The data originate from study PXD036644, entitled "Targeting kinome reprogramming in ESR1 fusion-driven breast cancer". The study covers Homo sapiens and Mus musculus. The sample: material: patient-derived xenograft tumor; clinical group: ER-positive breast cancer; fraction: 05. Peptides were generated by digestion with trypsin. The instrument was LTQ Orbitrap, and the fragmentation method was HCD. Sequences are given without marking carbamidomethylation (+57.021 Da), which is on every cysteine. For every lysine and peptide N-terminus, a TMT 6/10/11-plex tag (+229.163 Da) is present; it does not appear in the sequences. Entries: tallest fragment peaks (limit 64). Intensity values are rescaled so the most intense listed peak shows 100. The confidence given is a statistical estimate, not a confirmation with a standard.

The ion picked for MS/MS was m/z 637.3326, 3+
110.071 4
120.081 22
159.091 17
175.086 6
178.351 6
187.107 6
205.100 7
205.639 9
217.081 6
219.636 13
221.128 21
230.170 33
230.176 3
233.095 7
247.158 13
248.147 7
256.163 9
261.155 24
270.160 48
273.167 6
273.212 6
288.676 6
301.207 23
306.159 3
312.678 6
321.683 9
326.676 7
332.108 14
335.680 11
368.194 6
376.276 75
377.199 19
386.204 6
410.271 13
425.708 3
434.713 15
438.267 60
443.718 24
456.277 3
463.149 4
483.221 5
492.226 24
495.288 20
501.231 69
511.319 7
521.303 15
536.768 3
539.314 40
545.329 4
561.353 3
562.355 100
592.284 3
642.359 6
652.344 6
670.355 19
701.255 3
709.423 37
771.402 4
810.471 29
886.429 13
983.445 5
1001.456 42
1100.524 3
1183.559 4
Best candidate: AHTMTDDVTFWK (0.99)
PTMs: only the fixed ones
Chemical formula: C81[13C]8H134N18[15N]2O24S
Monoisotopic mass: 1908.9810 Da
Precursor mass error: -2.6 ppm
Intensity explained: 85%
Observed mass: 1908.976 Da
Peak annotations: 110.071 = imm H | 120.081 = imm F | 159.091 = imm W | 205.100 = internal TM-28 | 217.081 = internal TD | 219.636 = b2(2+) | 230.170 = whole tag | 233.095 = internal TM | 261.155 = b3-18(2+) | 270.160 = b3(2+) | 273.167 = y2-17(2+) | 273.212 = a1 | 301.207 = b1 | 326.676 = b4-18(2+) | 332.108 = internal TDD | 335.680 = b4(2+) | 376.276 = y1 | 377.199 = b5-18(2+) | 386.204 = b5(2+) | 410.271 = a2 | 434.713 = b6-18(2+) | 438.267 = b2 | 443.718 = b6(2+) | 463.149 = internal MTDD | 492.226 = b7-18(2+) | 501.231 = b7(2+) | 511.319 = a3 | 521.303 = b3-18 | 539.314 = b3 | 545.329 = y2-17 | 562.355 = y2 | 592.284 = b9-18(2+) | 642.359 = a4 | 652.344 = b4-18 | 670.355 = b4 | 709.423 = y3 | 771.402 = b5 | 810.471 = y4 | 886.429 = b6 | 983.445 = b7-18 | 1001.456 = b7 | 1100.524 = b8 | 1183.559 = b9-18